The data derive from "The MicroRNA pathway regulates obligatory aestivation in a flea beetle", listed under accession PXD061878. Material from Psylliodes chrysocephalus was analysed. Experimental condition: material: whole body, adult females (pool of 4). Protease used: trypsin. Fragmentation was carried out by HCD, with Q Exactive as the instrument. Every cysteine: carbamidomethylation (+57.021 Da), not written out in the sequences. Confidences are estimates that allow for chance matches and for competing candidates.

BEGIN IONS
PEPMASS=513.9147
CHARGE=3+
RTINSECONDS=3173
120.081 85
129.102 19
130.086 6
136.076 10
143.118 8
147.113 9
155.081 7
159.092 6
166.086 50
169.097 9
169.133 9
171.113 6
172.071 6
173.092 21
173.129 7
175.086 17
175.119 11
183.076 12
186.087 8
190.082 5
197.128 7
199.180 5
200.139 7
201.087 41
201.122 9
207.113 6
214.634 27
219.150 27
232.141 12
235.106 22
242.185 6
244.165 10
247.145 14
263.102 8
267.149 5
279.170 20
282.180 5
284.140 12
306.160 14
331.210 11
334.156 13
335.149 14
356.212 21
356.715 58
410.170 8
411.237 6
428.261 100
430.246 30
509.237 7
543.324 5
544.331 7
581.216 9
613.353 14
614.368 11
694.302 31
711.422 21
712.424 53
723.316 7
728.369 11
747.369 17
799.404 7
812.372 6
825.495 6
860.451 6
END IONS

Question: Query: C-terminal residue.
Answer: R = arginine.

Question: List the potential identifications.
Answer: VFFDMTADGQPVGR
ID confidence: confident
Lower-ranked matches: none found

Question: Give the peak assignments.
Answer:
120.081 → imm F
175.119 → y1
214.634 → y4^2
219.150 → a2
232.141 → y2
247.145 → b2
331.210 → y3
410.170 → internal FFD
411.237 → y4-17
428.261 → y4
509.237 → b4
723.316 → b6-18
728.369 → y7
799.404 → y8
812.372 → b7

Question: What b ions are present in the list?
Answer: b2, b4 and b7.

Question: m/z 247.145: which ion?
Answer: Ion b2 is the peak at m/z 247.145: the first 2 residues (VF), charge 1+.

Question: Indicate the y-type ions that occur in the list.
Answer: y1, y2, y3, y4, y7 and y8.

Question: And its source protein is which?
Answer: Peptidyl-prolyl cis-trans isomerase (PSYICH_LOCUS8913, A0A9P0D042), residues 47 to 60.